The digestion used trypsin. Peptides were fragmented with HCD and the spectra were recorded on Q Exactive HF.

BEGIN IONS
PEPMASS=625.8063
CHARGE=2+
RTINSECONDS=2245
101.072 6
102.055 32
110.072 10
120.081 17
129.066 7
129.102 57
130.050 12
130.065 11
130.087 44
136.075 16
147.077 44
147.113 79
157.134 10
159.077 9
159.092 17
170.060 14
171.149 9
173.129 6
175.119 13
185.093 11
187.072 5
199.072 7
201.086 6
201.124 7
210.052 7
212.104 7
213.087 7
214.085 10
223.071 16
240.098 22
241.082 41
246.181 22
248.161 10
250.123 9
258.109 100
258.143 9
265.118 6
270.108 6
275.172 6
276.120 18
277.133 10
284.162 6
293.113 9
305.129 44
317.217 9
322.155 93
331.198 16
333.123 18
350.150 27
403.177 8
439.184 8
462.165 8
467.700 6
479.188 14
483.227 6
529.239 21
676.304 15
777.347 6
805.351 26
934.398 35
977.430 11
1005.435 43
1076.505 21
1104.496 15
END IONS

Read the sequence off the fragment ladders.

A neutral mass of 1249.598 Da follows from the precursor at m/z 625.8063 with charge 2+.

y ladder, starting at 19.018 for water plus a proton, read from the C-terminus:
y1 147.113: +128.095 = K
y2 246.181: +99.068 = V
y3 317.217: +71.036 = A
From the last y ion to the intact peptide (MH+): 933.39 = an open gap

Here is the b series, read from the N-terminus and starting from a proton (1.007):
b 529.239: +528.232 = an open gap
b 676.304: +147.065 = F
b 805.351: +129.047 = E
b 934.398: +129.047 = E
b 1005.435: +71.037 = A
b 1104.496: +99.061 = V
From the last b ion to the whole peptide (MH+, less water): 128.10 = K

Result: <gap 528.232>FEEAVK, incomplete where a mass is shown.

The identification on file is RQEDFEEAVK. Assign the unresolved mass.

528.232: RQED, 528.229 by calculation
Calculated mass 1249.594 Da; observed 1249.598 Da.

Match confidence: 0.99
Peak identities:
| m/z | ion |
|---|---|
| 101.072 | immonium Q |
| 102.055 | immonium E |
| 120.081 | immonium F |
| 129.102 | y1-H2O |
| 130.087 | y1-NH3 |
| 147.113 | y1 |
| 246.181 | y2 |
| 317.217 | y3 |
| 403.177 | b6++ |
| 467.700 | b7++ |
| 529.239 | b4 |
| 676.304 | b5 |
| 805.351 | b6 |
| 934.398 | b7 |
| 977.430 | a8 |
| 1005.435 | b8 |
| 1076.505 | y9-H2O |
| 1104.496 | b9 |